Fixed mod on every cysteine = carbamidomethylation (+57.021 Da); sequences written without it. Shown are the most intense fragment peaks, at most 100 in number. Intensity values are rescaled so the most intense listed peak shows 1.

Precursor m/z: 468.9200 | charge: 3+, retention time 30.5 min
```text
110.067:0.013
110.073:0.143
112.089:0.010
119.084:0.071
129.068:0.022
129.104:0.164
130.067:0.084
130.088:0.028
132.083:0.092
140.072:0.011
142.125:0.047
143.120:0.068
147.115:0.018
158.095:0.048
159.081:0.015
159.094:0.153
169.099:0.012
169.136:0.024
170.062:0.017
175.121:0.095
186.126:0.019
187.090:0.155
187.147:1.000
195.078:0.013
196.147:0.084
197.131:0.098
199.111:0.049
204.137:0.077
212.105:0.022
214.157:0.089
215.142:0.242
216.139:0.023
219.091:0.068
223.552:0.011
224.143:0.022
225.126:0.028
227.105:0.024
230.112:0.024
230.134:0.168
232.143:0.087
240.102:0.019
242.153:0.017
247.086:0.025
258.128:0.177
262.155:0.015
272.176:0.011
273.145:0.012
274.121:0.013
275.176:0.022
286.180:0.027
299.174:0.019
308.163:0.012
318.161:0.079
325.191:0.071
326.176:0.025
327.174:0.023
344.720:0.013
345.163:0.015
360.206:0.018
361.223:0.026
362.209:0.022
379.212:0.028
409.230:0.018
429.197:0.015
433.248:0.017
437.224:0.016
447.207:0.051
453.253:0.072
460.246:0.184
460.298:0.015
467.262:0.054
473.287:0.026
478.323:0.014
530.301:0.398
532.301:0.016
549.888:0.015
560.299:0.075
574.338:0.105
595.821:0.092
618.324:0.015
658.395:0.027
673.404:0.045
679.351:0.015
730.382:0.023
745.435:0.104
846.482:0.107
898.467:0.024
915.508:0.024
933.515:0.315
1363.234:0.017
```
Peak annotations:
147.115,y1
204.137,y2
275.176,y3
362.209,y4
433.248,y5
530.301,y6
658.395,y7
745.435,y8
846.482,y9
933.515,y10
467.262,y10++
560.299,y11++
595.821,y12++
215.142,b2
286.180,b3
129.104,y1-H2O
130.088,y1-NH3
186.126,y2-H2O
915.508,y10-H2O
197.131,b2-H2O
187.147,a2
129.068,int AG
169.099,int PA
216.139,int SK
230.134,int AW-CO
258.128,int AW
274.121,int WS
327.174,int PASA
345.163,int AWS
159.094,imm W
Sequences that fit:
1) TLAWSTSKPASAGK	0.90
Mods: none
Share of listed intensity explained: 59%
Bonds covered: 12 of 13
Protein match: E3 ubiquitin-protein ligase HERC2 (HERC2, O95714)
Position in protein: 4313-4326
Organism: Homo sapiens
Residues the ladder does not order: T1-L2

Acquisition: Taxon: Homo sapiens. Ions fragmented via HCD.